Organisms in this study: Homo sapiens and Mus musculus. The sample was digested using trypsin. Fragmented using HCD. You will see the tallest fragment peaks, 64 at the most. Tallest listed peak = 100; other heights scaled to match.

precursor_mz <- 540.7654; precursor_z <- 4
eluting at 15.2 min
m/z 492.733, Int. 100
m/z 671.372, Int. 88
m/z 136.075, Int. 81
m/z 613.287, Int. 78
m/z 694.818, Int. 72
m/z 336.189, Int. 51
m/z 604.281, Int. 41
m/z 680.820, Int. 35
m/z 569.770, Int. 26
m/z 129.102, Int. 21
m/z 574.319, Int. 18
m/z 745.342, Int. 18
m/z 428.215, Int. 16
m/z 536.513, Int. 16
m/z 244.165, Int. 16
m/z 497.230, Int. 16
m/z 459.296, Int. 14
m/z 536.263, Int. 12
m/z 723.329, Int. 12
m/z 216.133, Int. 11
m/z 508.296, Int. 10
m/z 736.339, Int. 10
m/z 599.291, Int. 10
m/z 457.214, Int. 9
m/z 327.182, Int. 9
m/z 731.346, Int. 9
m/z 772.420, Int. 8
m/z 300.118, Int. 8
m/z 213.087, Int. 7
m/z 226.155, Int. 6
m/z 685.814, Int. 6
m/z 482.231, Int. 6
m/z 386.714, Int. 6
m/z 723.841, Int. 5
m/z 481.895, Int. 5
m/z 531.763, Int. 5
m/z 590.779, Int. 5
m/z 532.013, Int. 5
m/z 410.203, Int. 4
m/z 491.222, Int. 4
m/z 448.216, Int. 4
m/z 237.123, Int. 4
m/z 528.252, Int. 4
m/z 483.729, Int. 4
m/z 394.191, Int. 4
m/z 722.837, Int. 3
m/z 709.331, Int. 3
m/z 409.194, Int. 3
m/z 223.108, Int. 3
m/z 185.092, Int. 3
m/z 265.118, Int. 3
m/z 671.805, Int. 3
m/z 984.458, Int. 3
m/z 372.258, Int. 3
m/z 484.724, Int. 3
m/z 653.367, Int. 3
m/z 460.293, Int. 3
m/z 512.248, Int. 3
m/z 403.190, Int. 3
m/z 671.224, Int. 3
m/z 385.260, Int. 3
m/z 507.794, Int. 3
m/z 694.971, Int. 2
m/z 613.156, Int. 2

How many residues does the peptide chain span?
It has 20 residues.

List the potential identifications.
GRQDAGRQDPGSYTPDSKPK
Certainty: confident
Could also be: none found

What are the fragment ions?
129.10,y1-H2O
136.08,Imm-Y
185.09,internal DP-CO
213.09,internal DP
216.13,internal SK
226.16,y2-H2O
237.12,internal YT-CO
244.17,y2
265.12,internal YT
300.12,internal PDS
327.18,y6-H2O++
336.19,y6++
372.26,y3
386.71,y7++
409.19,b12+++
428.22,internal PDSK
457.21,b4
459.30,y4
483.73,b9-H2O++
492.73,b9++
497.23,b14+++
528.25,b5
531.76,y10-NH3++
536.26,parent-H2O++++
536.51,parent-NH3++++
569.77,b11++
574.32,y5
604.28,b12-H2O++
613.29,b12++
653.37,y6-H2O
671.37,y6
685.81,b13-H2O++
694.82,b13++
736.34,b14-H2O++
745.34,b14++
772.42,y7
984.46,b9

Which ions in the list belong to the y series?
y2, y3, y4, y5, y6 and y7.

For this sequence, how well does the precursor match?
Calculation gives m/z 540.7662, hence an error of -1.4 ppm.